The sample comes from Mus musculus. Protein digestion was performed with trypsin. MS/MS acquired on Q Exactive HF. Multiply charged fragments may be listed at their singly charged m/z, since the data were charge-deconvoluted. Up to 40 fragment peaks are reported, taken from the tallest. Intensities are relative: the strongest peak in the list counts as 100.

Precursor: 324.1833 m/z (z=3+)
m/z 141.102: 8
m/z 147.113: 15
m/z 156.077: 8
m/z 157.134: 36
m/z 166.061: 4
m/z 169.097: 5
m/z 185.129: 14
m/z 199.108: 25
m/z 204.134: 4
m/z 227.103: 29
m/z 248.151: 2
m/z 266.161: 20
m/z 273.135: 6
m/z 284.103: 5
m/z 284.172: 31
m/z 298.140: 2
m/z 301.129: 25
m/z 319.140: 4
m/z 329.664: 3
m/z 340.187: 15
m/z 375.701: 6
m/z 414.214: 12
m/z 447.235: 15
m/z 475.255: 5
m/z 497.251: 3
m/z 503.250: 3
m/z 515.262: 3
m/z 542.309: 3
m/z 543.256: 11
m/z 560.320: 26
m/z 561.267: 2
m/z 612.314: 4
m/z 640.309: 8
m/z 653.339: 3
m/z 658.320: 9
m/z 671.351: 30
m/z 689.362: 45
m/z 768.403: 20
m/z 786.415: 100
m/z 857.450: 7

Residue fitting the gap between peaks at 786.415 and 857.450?
The interval measures 71.035 and matches alanine (A), residue mass 71.037.

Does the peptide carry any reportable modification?
No, nothing to report.

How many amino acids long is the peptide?
It contains 8 residues.

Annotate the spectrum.
147.113 [y1 +K], 284.172 [y2 +H], 447.235 [y3 +Y], 560.320 [y4 +L], 689.362 [y5 +E], 786.415 [y6 +P], 857.450 [y7 +A], 185.129 [b2 +IA], 266.161 [y2-H2O], 542.309 [y4-H2O], 671.351 [y5-H2O], 768.403 [y6-H2O], 157.134 [a2], 141.102 [int. AP-CO], 169.097 [int. AP], 199.108 [int. PE-CO], 227.103 [int. PE], 273.135 [int. YH-CO], 298.140 [int. APE], 301.129 [int. YH], 340.187 [int. PEL], 414.214 [int. LYH], 503.250 [int. PELY], 543.256 [int. ELYH], 640.309 [int. PELYH]

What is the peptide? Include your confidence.
- IAPELYHK [very high]

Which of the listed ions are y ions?
y1, y2, y3, y4, y5, y6 and y7.

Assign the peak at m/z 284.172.
Peak at m/z 284.172, assigned y2: the last 2 residues (HK), charge 1+.